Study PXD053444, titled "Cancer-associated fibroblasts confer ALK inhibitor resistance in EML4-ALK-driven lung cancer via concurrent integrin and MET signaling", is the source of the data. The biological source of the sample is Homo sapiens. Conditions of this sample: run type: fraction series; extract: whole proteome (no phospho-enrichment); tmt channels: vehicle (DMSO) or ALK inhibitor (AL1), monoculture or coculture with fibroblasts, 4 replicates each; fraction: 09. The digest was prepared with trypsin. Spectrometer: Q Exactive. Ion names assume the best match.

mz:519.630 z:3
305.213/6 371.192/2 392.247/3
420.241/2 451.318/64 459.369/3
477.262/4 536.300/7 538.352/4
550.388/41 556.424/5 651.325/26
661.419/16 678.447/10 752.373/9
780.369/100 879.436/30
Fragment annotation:
305.21  cleaved tag
392.25  b1
451.32  y1
536.30  b3
550.39  y2
651.33  b4
661.42  y3-NH3
678.45  y3
752.37  a5
780.37  b5
879.44  b6
Peptide candidates: {"(+304.21)-SGSDEVQVK(+304.21)": 0.99}
Modifications: a TMTpro tag on the N-terminus and a TMTpro tag on K9
Theoretical neutral mass: 1555.8703 Da
Share of listed intensity explained: 94%
Bonds covered: 7 of 8
Organism: Bos taurus
Precursor neutral mass: 1555.868 Da
Residues the ladder does not order: G2-S3